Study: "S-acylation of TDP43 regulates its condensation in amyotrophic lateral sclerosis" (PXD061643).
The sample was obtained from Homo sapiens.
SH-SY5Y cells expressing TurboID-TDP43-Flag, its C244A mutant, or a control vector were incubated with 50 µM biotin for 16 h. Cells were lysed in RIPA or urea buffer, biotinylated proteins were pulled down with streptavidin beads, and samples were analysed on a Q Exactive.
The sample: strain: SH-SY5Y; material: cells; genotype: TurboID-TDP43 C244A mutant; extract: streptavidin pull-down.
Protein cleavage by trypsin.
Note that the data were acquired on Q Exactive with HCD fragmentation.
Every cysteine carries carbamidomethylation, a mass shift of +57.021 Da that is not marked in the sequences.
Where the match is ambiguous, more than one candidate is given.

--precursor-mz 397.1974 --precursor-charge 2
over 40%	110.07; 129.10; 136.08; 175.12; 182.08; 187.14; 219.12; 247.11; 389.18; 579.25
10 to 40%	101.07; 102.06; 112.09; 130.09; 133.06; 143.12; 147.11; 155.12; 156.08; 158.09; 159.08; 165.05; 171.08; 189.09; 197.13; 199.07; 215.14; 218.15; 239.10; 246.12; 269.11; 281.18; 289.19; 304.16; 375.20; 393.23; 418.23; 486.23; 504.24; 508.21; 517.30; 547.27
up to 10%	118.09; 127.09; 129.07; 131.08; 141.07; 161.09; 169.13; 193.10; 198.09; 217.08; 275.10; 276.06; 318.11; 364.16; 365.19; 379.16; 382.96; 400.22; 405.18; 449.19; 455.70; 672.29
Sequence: TLAGSCGK [0.95]
Intensity explained: 21%; Backbone bonds with an ion: 4 of 7; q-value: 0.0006; From protein: Chromatin assembly factor 1 subunit A (CHAF1A, Q13111); Protein positions: 460-467; Taxon: Homo sapiens; Measured neutral mass: 792.380 Da; Stretches of unproven order: T1-L2, G4-S5, C6-G7
Fragment assignments:
  147.11 y1
  364.16 y3
  508.21 y5
  579.25 y6
  215.14 b2
  129.10 y1-H2O
  130.09 y1-NH3
  197.13 b2-H2O
  187.14 a2